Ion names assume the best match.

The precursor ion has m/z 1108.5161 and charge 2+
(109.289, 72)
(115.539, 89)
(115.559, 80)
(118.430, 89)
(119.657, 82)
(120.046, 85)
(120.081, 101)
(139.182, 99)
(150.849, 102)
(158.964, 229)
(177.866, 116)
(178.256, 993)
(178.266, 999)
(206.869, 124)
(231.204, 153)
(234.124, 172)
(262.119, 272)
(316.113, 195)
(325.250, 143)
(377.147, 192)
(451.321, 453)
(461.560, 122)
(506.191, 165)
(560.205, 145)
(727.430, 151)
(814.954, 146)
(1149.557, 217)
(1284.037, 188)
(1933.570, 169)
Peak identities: {"451.321": "y1", "262.119": "b2", "1149.557": "y6", "316.113": "internal DEA", "377.147": "b3", "234.124": "a2", "506.191": "b4", "727.430": "y3", "560.205": "b5-17", "120.081": "immonium F"}
Proposed sequence: NFDEALVDYFC[+57.0215]DEFK[+304.2071], 90%
Backbone bonds with an ion: 6 of 14; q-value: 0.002; Protein: Heat shock 70 kDa protein 4L (Hspa4l, P48722); Measured neutral mass: 2215.018 Da; Residues the ladder does not order: N1-F2, A5-Y9, F10-D12, E13-F14

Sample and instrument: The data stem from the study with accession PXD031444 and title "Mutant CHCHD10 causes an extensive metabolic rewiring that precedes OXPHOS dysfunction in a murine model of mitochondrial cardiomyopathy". The sample under study is from Mus musculus. Recorded for this sample: material: heart. Protein digestion was performed with trypsin. Spectra from Orbitrap Fusion Lumos, fragmentation method HCD.